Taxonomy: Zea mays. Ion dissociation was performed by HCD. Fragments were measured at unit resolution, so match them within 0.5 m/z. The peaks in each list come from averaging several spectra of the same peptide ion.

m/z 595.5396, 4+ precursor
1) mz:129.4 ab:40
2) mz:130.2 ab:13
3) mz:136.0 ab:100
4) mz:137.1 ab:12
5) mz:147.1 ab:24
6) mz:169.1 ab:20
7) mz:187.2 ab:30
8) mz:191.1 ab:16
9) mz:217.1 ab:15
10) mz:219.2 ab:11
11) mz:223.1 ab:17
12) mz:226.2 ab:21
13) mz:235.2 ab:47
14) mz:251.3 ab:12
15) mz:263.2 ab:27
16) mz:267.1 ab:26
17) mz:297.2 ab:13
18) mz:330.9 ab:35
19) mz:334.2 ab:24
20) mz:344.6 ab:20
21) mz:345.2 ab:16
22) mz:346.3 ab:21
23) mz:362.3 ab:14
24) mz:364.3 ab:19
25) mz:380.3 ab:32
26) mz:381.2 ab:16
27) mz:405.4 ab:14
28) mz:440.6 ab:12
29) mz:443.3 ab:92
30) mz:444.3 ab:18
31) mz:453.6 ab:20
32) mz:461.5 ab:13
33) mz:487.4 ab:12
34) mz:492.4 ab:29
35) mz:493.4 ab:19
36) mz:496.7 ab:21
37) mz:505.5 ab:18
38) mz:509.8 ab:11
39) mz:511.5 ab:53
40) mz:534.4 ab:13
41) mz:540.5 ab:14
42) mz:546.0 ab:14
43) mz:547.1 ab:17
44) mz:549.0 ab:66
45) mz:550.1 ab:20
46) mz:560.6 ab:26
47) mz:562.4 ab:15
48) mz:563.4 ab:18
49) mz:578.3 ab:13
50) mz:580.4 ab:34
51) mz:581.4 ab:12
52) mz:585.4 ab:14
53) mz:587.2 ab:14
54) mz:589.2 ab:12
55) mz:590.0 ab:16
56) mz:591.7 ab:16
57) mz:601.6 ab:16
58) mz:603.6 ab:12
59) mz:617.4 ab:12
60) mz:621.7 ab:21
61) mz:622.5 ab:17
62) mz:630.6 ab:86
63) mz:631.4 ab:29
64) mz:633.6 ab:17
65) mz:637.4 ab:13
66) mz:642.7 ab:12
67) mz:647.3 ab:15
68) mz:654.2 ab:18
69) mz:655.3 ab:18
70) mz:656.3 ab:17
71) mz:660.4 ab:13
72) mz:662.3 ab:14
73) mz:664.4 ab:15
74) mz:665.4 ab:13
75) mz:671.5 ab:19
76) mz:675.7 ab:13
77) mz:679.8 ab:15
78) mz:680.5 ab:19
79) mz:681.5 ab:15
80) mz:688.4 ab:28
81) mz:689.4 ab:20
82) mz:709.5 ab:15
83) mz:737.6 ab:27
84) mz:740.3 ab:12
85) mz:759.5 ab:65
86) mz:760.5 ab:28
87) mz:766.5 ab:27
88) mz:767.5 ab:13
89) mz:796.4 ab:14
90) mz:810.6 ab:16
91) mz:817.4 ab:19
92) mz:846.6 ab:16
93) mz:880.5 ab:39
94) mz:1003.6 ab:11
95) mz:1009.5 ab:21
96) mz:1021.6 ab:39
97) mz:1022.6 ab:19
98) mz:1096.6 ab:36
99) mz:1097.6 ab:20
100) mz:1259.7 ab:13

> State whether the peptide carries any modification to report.
Negative.

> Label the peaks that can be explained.
147.1 = y1 | 346.3 = y3 | 443.3 = y4 | 580.4 = y5 | 709.5 = y6 | 766.5 = y7 | 880.5 = y8 | 1009.5 = y9 | 1096.6 = y10 | 549.0 = y10^2 | 630.6 = y11^2 | 737.6 = y13^2 | 846.6 = y15^2 | 226.2 = b2 | 492.4 = b4 | 688.4 = b6 | 759.5 = b7 | 380.3 = b7^2 | 1021.6 = b9 | 511.5 = b9^2 | 642.7 = b11^2 | 562.4 = y5-H2O | 563.4 = y5-NH3 | 1003.6 = b9-H2O | 136.0 = Imm-Y | 444.3 = y4 iso1 | 581.4 = y5 iso1 | 760.5 = b7 iso1 | 767.5 = y7 iso1 | 1022.6 = b9 iso1 | 1097.6 = y10 iso1

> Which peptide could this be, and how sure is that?
* KPHEPVAFDVYSENGEHPAQK (0.99)

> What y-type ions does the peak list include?
y1, y3, y4, y5, y6, y7, y8, y9, y10, y11, y13 and y15.

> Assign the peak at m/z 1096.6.
m/z 1096.6 is assigned as y10, that is, the last 10 residues (SENGEHPAQK), charge 1+.